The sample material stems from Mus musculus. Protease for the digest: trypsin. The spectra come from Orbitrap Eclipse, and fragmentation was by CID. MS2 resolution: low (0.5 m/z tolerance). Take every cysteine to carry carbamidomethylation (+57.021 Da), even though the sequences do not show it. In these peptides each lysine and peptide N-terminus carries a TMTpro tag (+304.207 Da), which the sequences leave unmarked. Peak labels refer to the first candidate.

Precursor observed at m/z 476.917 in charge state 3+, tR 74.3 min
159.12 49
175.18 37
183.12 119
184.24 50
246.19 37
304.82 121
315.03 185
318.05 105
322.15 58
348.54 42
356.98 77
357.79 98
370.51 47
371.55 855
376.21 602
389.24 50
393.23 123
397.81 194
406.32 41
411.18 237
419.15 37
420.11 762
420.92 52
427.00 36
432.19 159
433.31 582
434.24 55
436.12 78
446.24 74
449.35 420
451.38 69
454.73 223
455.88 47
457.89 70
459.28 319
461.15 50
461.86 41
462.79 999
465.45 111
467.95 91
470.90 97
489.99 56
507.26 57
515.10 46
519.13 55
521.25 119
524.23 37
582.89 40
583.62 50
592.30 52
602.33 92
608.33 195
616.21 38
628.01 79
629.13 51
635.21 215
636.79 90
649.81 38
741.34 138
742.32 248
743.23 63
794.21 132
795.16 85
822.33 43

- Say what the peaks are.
  159.12 (immonium W), 175.18 (y1), 246.19 (y2), 304.82 (y5++), 376.21 (y3-NH3), 393.23 (y3), 397.81 (y6++), 411.18 (b4++), 454.73 (b5++), 461.86 (y7++), 470.90 (precursor-H2O+++), 507.26 (b2), 521.25 (y4), 592.30 (b7++), 608.33 (y5), 635.21 (b3)

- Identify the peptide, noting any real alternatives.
  - MAQWSQFAR 0.99

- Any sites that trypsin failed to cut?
  Missed cleavages: none.

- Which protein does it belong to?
  Carboxylesterase 3A (Ces3a, Q63880), residues 497 to 505 (not unique: other genes encoding it, 1).

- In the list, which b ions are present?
  b2, b3, b4, b5 and b7.

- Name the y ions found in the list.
  y1, y2, y3, y4, y5, y6 and y7.